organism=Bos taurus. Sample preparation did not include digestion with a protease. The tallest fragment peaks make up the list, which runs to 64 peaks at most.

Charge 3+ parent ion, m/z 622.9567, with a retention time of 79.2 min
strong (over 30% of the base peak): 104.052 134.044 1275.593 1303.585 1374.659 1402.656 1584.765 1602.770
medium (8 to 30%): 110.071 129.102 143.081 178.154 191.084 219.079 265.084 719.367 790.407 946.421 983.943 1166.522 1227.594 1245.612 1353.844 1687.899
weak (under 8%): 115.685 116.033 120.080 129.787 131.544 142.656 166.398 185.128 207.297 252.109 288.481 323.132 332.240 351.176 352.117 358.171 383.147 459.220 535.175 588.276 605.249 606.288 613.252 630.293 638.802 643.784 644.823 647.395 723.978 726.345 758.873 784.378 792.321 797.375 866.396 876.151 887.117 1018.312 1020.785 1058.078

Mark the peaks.
  134.044 y1+
  265.084 y2+
  352.117 y3+
  946.421 y8+
  358.171 b3+
  459.220 b4+
  606.288 b5+
  719.367 b6+
  790.407 b7+
  1166.522 b10+
  1303.585 b11+
  1402.656 b12+
  1602.770 b14+
  116.033 y1-H2O+
  588.276 b5-H2O+
  643.784 b11-NH3++
  1584.765 b14-H2O+
  1275.593 a11+
  1374.659 a12+
  185.128 int LA
  191.084 int SM-CO
  219.079 int SM
  252.109 int NH
  351.176 int NHV
  383.147 int MNH
  104.052 Imm-M
  110.071 Imm-H
  120.080 Imm-F

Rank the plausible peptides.
DNKTFLAMMNHVLSMD
Conf.: secure, 99%

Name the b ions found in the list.
b3, b4, b5, b6, b7, b10, b11, b12 and b14.